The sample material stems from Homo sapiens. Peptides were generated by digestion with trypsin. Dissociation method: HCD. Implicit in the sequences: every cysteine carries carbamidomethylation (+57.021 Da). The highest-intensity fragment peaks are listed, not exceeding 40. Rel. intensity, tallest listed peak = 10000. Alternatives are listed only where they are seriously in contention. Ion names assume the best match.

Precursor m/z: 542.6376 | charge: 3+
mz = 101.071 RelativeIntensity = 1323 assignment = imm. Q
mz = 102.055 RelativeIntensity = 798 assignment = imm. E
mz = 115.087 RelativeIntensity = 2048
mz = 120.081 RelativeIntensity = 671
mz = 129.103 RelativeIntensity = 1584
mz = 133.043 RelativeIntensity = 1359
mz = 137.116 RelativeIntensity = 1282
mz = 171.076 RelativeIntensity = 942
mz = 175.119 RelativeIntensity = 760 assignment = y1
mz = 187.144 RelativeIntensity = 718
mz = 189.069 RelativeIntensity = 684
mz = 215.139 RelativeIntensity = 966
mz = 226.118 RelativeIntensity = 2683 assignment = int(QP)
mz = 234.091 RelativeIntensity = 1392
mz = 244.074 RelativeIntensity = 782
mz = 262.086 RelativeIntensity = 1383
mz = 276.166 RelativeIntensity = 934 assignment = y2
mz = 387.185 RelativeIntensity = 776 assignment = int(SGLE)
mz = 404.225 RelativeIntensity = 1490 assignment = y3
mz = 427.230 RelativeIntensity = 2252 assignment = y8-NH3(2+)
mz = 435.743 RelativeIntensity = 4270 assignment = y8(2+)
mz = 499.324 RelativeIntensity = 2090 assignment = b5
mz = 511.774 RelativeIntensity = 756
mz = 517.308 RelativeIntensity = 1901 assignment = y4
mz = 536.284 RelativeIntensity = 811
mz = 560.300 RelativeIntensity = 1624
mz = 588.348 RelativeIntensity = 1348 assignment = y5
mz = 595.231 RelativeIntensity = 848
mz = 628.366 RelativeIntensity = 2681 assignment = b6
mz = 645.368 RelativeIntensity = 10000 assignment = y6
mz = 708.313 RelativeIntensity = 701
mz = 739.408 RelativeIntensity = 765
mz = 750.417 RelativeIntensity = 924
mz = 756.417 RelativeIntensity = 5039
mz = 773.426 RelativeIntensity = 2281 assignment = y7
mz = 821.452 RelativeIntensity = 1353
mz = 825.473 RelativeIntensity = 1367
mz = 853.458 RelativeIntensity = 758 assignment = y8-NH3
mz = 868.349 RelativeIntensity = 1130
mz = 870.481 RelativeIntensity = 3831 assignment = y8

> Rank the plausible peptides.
{"KLSGLEQPQGALQTR": "high, 99%"}

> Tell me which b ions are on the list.
b5 and b6.

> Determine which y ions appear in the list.
y1, y2, y3, y4, y5, y6, y7 and y8.

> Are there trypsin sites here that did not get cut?
The chain stayed uncut after K1, which makes 1.